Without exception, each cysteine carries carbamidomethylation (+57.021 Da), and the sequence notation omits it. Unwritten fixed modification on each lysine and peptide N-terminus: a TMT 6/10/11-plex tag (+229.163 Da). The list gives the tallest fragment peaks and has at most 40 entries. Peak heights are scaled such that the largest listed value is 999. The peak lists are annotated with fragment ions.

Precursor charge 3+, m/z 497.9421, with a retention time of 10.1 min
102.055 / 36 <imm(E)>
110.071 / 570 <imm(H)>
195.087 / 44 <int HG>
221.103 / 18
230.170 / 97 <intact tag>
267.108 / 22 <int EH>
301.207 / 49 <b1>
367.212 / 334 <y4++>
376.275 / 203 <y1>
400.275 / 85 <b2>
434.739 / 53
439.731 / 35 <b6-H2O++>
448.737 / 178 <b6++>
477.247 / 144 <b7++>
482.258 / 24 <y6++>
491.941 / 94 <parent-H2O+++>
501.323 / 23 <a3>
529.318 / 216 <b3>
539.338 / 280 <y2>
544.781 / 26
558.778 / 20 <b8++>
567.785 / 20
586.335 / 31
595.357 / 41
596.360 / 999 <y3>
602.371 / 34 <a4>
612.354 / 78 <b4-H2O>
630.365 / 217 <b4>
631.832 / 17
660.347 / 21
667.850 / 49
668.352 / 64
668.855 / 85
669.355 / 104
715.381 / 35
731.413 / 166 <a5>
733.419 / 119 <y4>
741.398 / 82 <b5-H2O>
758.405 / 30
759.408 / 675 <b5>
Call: AVETEHGYK
Estimated confidence: confident
Modifications: only the fixed ones
Calculated monoisotopic mass: 1490.8135 Da
Precursor error: -6.0 ppm
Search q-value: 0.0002
Protein's organism: Chaetomium thermophilum
Neutral mass: 1490.804 Da
Order taken from the database: none

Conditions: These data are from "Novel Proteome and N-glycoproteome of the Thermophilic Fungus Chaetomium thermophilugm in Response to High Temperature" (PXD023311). Taxon: Thermochaetoides thermophila. Sample details: strain: CGMCC 3.17990; material: mycelium; medium: CCM medium; time: 3 days growth; temperature: 30, 50 and 55 °C mixed in one TMT set; fraction: 9. Proteolytic enzyme: trypsin. Measured on Q Exactive Plus (HCD).